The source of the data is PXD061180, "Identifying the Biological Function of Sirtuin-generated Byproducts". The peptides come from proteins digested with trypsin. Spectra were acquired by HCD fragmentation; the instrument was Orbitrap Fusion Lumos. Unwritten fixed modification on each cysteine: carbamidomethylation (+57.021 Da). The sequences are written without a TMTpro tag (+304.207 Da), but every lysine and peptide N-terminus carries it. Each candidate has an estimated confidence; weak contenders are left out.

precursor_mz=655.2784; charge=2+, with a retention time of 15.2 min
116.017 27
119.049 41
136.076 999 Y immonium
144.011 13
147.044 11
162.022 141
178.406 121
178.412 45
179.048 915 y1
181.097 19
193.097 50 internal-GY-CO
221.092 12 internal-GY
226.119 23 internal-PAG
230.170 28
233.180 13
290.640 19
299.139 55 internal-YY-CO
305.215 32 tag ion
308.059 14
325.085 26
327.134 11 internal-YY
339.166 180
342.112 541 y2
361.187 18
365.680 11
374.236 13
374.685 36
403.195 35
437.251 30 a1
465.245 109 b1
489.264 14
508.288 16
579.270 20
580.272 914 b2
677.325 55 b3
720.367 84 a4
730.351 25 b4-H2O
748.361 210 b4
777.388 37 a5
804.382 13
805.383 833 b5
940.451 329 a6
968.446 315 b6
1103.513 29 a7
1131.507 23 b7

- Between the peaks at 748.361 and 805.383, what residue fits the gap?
  The step is 57.022; glycine (G) has residue mass 57.021 and matches it.

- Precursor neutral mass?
  That works out to 1308.542 Da: (m/z − 1.00728) × 2.

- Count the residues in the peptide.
  Length: 8 residues.

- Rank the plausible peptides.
  CDPAGYYC
Reliability: very strong, 99%